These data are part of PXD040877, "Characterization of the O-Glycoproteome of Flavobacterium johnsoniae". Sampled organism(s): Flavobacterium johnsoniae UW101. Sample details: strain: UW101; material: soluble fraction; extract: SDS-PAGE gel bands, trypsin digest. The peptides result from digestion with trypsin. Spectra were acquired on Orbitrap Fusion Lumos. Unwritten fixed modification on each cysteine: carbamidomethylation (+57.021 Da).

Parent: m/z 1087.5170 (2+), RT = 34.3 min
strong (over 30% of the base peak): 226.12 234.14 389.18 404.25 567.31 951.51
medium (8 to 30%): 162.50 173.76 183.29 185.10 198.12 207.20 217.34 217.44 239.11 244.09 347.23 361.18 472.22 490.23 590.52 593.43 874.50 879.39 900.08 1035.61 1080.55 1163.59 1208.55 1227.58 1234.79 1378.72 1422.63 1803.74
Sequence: ENTPQYTIM[Oxidation]EPSTVYGISK
Assignment confidence: 90%
Lower-ranked matches: none
PTMs: oxidation on M9 | Calculated mass: 2173.0249 Da | Backbone bonds with an ion: 8 of 18 | From protein: NAD-dependent epimerase/dehydratase (Fjoh_1200, A5FKP2) | Protein positions: 129-147 | Protein's organism: Flavobacterium johnsoniae
Fragment annotation:
y2: 234.14
b2: 244.09
y3: 347.23
int. PQY: 389.18
y4: 404.25
int. TPQY: 490.23
y5: 567.31
y9: 951.51
y10: 1080.55
y11-CH4SO: 1163.59
y11: 1227.58